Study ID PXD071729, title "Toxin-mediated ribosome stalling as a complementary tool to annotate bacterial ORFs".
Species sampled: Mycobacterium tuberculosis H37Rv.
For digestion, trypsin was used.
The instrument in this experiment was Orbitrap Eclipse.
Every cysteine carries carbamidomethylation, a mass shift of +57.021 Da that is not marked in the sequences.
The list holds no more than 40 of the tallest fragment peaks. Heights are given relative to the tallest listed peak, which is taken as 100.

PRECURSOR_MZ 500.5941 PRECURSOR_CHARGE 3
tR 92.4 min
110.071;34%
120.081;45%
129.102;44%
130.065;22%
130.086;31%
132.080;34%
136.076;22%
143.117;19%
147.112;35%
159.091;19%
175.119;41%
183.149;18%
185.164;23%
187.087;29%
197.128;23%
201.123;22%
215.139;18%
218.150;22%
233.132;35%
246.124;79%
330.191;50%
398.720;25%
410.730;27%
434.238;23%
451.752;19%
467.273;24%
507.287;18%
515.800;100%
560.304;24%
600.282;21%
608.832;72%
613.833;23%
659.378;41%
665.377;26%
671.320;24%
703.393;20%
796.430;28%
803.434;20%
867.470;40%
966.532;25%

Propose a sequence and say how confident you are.
* SWM[Oxidation]LVAHVDQVAK (firm, 99%)

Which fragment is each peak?
- H immonium, 110.071
- y1-H2O, 129.102
- y1-NH3, 130.086
- y1, 147.112
- W immonium, 159.091
- y2-NH3, 201.123
- y2, 218.150
- a2, 246.124
- y6^2+, 330.191
- y7^2+, 398.720
- y8^2+, 434.238
- y5, 560.304
- y11^2+, 613.833
- y6, 659.378
- y7, 796.430
- y8, 867.470
- y9, 966.532

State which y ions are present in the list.
y1, y2, y5, y6, y7, y8, y9 and y11.

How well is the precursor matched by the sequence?
From the calculated m/z, 500.5940, an error of +0.2 ppm follows.

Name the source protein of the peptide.
Possible dioxygenase (Rv3161c, O53311), residues 52 to 64.

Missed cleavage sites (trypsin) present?
None present.